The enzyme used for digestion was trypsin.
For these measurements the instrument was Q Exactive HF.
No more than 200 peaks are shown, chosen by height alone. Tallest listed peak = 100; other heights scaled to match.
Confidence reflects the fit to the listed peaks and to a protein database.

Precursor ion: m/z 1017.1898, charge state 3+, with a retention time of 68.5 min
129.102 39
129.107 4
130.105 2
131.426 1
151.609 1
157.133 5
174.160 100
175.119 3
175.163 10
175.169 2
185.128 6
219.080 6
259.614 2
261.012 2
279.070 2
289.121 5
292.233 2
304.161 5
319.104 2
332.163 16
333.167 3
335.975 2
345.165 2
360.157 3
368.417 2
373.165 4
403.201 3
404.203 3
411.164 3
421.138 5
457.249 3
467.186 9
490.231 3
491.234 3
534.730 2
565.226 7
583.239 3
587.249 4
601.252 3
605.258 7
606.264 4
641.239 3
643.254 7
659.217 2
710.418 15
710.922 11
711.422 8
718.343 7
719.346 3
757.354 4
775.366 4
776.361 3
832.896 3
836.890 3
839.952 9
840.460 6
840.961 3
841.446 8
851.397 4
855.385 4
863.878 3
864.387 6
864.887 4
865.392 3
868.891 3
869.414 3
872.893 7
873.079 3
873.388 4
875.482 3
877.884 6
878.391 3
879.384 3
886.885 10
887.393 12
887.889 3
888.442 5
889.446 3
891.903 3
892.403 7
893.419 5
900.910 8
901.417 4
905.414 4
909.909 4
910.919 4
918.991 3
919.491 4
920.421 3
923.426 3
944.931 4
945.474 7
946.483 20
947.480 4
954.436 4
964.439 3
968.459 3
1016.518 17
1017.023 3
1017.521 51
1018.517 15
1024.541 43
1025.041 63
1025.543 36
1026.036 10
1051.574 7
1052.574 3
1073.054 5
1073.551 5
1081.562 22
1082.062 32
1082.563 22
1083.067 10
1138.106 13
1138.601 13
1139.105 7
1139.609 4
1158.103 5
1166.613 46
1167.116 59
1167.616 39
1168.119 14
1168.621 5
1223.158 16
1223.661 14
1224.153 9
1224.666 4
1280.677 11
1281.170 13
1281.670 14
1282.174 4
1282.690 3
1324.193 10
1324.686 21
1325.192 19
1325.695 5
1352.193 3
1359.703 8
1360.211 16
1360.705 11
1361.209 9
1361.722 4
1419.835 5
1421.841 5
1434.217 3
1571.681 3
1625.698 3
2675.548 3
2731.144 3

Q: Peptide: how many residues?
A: 29 residues in total.

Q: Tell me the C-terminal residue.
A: Arginine [R].

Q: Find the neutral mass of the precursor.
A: 3048.548 Da, from (m/z − 1.00728) × 3.

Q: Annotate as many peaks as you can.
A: 157.133: a2; 175.119: y1; 185.128: b2; 304.161: y2; 332.163: b3; 333.167: b3 iso1; 403.201: b4; 421.138: M(ox)ASD internal; 490.231: b5; 587.249: b6-H2O; 605.258: b6; 606.264: b6 iso1; 710.418: y12²⁺; 710.922: y12²⁺ iso1; 711.422: y12²⁺ iso2; 718.343: b7; 719.346: b7 iso1; 757.354: b8-H2O; 775.366: b8; 839.952: y15²⁺; 840.460: y15²⁺ iso1; 840.961: y15²⁺ iso2; 841.446: y7; 875.482: y16²⁺; 888.442: b9; 889.446: b9 iso1; 918.991: y17²⁺; 919.491: y17²⁺ iso1; 1024.541: y19²⁺; 1025.041: y19²⁺ iso1; 1025.543: y19²⁺ iso2; 1051.574: y9; 1052.574: y9 iso1; 1073.054: y20-NH3²⁺; 1073.551: y20-NH3²⁺ iso1; 1081.562: y20²⁺; 1082.062: y20²⁺ iso1; 1082.563: y20²⁺ iso2; 1083.067: y20²⁺ iso3; 1138.106: y21²⁺; 1138.601: y21²⁺ iso1; 1139.105: y21²⁺ iso2; 1139.609: y21²⁺ iso3; 1158.103: y22-NH3²⁺; 1166.613: y22²⁺; 1167.116: y22²⁺ iso1; 1167.616: y22²⁺ iso2; 1168.119: y22²⁺ iso3; 1223.158: y23²⁺; 1223.661: y23²⁺ iso1; 1224.153: y23²⁺ iso2; 1280.677: y24²⁺; 1281.170: y24²⁺ iso1; 1281.670: y24²⁺ iso2; 1282.174: y24²⁺ iso3; 1324.193: y25²⁺; 1324.686: y25²⁺ iso1; 1325.192: y25²⁺ iso2; 1325.695: y25²⁺ iso3; 1359.703: y26²⁺; 1360.211: y26²⁺ iso1; 1360.705: y26²⁺ iso2; 1361.209: y26²⁺ iso3; 1419.835: y12

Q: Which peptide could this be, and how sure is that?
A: AIM(ox)ASDLGLNPNSAGSDIRVPLPPLTEER
Confidence: high

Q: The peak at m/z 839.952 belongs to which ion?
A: Ion: y15²⁺. m/z: 839.952. Corresponds to the last 15 residues (GSDIRVPLPPLTEER), charge 2+.

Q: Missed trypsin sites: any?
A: Total missed: 1 (after R19).

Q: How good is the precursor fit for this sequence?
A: The theoretical value, m/z 1017.1923, yields a relative error of -2.4 ppm.